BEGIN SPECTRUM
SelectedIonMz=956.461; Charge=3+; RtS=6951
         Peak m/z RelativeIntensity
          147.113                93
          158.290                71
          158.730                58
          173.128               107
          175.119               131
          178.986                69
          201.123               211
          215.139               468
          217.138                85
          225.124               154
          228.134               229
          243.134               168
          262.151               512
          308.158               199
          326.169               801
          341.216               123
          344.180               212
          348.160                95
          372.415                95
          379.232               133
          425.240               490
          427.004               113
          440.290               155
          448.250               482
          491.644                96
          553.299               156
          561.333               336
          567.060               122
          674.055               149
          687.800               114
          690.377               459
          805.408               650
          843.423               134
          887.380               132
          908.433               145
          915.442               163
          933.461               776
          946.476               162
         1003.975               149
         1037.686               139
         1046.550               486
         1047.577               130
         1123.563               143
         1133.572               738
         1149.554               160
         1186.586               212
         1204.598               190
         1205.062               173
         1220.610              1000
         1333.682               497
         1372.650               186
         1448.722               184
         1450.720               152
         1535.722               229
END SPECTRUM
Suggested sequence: ELTVQATTGTNSESDLSSIQDEIK[Carboxymethyl]SR
Match confidence: more likely than not, 75%
Alternatives: something unlisted, less likely, 25%
Ion assignments: y1+ at 175.119 | y2+ at 262.151 | y3+ at 448.250 | y4+ at 561.333 | y5+ at 690.377 | y6+ at 805.408 | y7+ at 933.461 | y8+ at 1046.550 | y9+ at 1133.572 | y10+ at 1220.610 | y11+ at 1333.682 | y12+ at 1448.722 | b2+ at 243.134 | b3+ at 344.180 | y7-H2O+ at 915.442 | b2-H2O+ at 225.124 | b3-H2O+ at 326.169 | b4-H2O+ at 425.240 | b5-H2O+ at 553.299 | a2+ at 215.139 | TV-CO internal at 173.128 | TV internal at 201.123 | VQ internal at 228.134

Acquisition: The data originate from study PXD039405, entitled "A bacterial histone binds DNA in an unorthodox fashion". Sample details: organism: Bdellovibrio bacteriovorus; material: cells; extract: whole cell extract; method: Q Exactive, HCD, 120 min gradient. The peptides come from proteins digested with trypsin. Ions fragmented via HCD.